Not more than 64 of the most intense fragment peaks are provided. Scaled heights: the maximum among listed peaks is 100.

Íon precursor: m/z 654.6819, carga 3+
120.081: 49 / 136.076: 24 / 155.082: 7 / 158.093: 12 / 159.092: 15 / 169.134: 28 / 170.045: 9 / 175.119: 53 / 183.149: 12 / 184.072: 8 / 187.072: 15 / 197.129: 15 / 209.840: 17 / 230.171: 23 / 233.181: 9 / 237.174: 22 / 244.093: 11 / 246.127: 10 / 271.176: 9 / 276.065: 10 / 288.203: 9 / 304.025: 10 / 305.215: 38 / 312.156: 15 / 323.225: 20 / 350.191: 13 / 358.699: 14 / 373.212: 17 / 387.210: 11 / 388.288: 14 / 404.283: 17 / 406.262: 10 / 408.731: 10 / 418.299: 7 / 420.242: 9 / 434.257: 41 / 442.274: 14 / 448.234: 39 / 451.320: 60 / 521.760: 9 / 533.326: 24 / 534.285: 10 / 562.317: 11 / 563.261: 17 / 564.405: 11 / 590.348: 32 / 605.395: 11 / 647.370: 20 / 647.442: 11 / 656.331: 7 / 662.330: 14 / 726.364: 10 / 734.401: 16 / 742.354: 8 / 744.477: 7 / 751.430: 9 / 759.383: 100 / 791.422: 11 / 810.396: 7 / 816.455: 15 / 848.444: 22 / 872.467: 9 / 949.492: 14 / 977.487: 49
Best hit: [TMTpro]-EVGGSGGELIPVDC[Carbamidomethyl]LR (0.99)
Formula: C77[13C]7H141N21[15N]2O28S
Theoretical neutral mass: 1961.0213 Da
Precursor error: +1.3 ppm
Explained intensity: 54%
Neutral mass: 1961.024 Da
Stretches of unproven order: none
Marked peaks:
158.093  y1-NH3+
169.134  PV-CO internal
175.119  y1+
187.072  GE internal
197.129  PV internal
244.093  GGE internal
271.176  y2-NH3+
276.065  DC[Carbamidomethyl] internal
288.203  y2+
305.215  cleaved tag
312.156  PVD internal
406.262  a1+
434.257  b1+
448.234  y3+
533.326  b2+
563.261  y4+
590.348  b3+
647.370  b4+
662.330  y5+
734.401  b5+
742.354  y6-NH3+
759.383  y6+
791.422  b6+
848.444  b7+
872.467  y7+
949.492  a8+
977.487  b8+

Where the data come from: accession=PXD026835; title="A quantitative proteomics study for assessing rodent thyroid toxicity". The sample derives from Rattus norvegicus. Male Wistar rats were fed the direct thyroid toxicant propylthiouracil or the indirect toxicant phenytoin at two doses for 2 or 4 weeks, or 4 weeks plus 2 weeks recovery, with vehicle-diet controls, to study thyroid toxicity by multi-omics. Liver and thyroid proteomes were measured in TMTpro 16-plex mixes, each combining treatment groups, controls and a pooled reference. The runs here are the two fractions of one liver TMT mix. Experimental condition: strain: Wistar (RjHan:WI), male; material: liver; fraction: 2. The enzyme used for digestion was trypsin. Instrument: Q Exactive HF, HCD.